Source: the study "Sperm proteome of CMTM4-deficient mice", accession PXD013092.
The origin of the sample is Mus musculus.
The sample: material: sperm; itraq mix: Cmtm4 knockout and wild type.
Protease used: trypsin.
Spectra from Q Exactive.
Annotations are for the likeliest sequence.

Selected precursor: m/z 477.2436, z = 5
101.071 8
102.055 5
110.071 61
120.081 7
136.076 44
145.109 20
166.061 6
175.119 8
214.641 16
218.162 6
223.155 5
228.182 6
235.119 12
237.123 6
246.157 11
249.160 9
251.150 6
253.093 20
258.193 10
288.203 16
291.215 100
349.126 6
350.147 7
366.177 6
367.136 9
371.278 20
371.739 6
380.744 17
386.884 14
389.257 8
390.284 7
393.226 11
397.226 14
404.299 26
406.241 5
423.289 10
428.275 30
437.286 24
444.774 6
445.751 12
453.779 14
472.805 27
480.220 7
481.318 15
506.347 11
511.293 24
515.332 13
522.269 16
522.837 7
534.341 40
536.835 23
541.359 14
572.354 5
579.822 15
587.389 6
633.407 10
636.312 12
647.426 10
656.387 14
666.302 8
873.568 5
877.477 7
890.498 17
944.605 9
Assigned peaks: 291.215: y(1) +K[+144.1021]; 428.275: y(2) +H; 214.641: y(2)++; 541.359: y(3) +I; 656.387: y(4) +D; 397.226: y(5)++ +H; 890.498: y(6) +P; 445.751: y(6)++; 246.157: b(1) +[+144.1021]-T; 393.226: b(2) +F; 522.269: b(3) +E; 636.312: b(4) +N; 218.162: a(1); 223.155: internal HL-CO; 235.119: internal PH; 251.150: internal HL; 253.093: internal DH; 350.147: internal PHD; 366.177: internal DHL; 367.136: internal NDH; 480.220: internal LNDH; 102.055: Imm-E; 110.071: Imm-H; 120.081: Imm-F; 136.076: Imm-Y; 145.109: cleaved tag
ID: [+144.1021]-TFENTYLNDHLPHDIHK[+144.1021] (prob. 0.90)
Mods: an iTRAQ 4-plex tag on the N-terminus and an iTRAQ 4-plex tag on K17
Theoretical neutral mass: 2381.2008 Da
Precursor error: -8.0 ppm
Matched intensity: 51%
Bonds covered: 10 of 16
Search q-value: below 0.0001
Source protein: Izumo sperm-egg fusion protein 1 (Izumo1, Q9D9J7)
Location: 35-51
Taxon: Mus musculus
Observed mass: 2381.182 Da